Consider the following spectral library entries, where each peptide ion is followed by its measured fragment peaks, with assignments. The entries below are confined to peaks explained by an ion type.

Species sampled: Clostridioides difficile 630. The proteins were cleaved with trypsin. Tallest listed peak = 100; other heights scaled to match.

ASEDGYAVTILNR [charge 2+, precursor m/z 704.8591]
[402.248, 4] <y3>
[515.329, 7] <y4>
[605.221, 8] <b6-H2O>
[616.378, 45] <y5>
[715.446, 57] <y6>
[786.483, 100] <y7>
[949.544, 39] <y8>
[1006.565, 63] <y9>
[1121.592, 40] <y10>
P(correct): 99%